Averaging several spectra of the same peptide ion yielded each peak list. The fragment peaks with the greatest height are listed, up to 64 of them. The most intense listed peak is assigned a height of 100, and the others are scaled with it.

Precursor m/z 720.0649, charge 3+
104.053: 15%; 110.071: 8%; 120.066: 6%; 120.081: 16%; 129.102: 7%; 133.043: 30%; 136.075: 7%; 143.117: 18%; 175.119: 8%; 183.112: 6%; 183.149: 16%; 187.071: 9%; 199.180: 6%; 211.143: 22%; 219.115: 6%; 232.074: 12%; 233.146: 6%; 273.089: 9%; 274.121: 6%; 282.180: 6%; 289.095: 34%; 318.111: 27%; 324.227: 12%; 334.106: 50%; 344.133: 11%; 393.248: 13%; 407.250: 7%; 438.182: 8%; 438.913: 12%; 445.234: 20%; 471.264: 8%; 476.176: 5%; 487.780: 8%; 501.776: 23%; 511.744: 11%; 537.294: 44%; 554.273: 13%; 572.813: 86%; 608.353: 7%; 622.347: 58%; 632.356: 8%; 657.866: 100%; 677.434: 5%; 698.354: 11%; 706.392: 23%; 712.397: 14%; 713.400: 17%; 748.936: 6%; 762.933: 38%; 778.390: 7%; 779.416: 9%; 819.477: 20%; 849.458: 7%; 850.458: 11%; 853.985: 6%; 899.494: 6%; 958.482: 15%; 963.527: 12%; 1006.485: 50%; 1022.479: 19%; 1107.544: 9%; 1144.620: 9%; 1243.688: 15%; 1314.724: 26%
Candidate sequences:
1. IRHPQEQLAAVAPLLC(+57.02)AGIT - 99%
Monoisotopic mass: 2157.1728 Da | Backbone bonds with an ion: 14 of 19 | Protein's organism: Escherichia coli | Stretches of unproven order: I1-H3, P4-Q5, E6-Q7, A17-G18
Fragment ions: {"110.071": "immonium H", "120.066": "y1", "133.043": "immonium C(cam)", "183.149": "int PL-CO", "211.143": "int PL", "232.074": "int C(+57.02)A", "233.146": "y2", "274.121": "int LC(+57.02)", "282.180": "int APL", "289.095": "int C(+57.02)AG", "324.227": "int PLL", "407.250": "b3", "445.234": "b7(2+)", "501.776": "b8(2+)", "537.294": "b9(2+)", "572.813": "b10(2+)", "622.347": "b11(2+)", "632.356": "b5", "657.866": "b12(2+)", "706.392": "b13(2+)", "762.933": "b14(2+)", "819.477": "b15(2+)", "899.494": "b16(2+)", "963.527": "b18(2+)", "1144.620": "b10", "1243.688": "b11", "1314.724": "b12"}

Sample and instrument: The biological source of the sample is Escherichia coli. Ions fragmented via HCD.